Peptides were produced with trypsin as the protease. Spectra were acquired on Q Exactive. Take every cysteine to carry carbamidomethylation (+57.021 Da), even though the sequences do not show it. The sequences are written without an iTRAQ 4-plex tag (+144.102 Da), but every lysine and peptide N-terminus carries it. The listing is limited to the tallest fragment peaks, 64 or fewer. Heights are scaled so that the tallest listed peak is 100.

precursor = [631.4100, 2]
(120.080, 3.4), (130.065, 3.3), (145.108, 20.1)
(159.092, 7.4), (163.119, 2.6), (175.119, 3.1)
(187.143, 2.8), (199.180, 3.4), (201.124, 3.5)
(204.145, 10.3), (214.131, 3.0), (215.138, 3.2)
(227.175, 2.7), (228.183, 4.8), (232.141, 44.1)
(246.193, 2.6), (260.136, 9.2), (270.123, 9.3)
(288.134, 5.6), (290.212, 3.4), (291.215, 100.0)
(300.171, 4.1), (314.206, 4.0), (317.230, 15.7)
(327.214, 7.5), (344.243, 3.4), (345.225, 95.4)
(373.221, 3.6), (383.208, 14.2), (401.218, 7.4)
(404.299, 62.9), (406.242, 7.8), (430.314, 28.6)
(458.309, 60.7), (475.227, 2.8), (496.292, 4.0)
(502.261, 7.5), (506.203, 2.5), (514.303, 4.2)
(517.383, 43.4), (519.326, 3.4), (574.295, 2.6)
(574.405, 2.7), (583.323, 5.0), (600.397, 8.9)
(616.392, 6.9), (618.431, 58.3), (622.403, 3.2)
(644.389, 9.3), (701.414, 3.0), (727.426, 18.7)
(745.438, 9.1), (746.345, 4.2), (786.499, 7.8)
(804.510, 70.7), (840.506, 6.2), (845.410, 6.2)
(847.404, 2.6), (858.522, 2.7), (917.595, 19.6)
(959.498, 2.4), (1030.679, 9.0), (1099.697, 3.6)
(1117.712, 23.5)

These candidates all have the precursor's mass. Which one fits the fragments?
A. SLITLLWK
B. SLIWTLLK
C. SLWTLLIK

Candidate B, SLIWTLLK. For the b and y ions, the match counts are 7 for A, 13 for B and 9 for C.

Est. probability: 0.99
Interpreted peaks:
m/z 145.108: tag ion
m/z 159.092: Imm-W
m/z 187.143: TL-CO internal
m/z 199.180: LI-CO internal
m/z 204.145: a1
m/z 215.138: TL internal
m/z 227.175: LI internal
m/z 232.141: b1
m/z 270.123: WT-H2O internal
m/z 288.134: WT internal
m/z 291.215: y1
m/z 300.171: IW internal
m/z 317.230: a2
m/z 327.214: b2-H2O
m/z 345.225: b2
m/z 383.208: IWT-H2O internal
m/z 401.218: IWT internal
m/z 404.299: y2
m/z 430.314: a3
m/z 458.309: b3
m/z 514.303: LIWT internal
m/z 517.383: y3
m/z 616.392: a4
m/z 618.431: y4
m/z 622.403: precursor-H2O++
m/z 644.389: b4
m/z 727.426: b5-H2O
m/z 745.438: b5
m/z 786.499: y5-H2O
m/z 804.510: y5
m/z 840.506: b6-H2O
m/z 858.522: b6
m/z 917.595: y6
m/z 1030.679: y7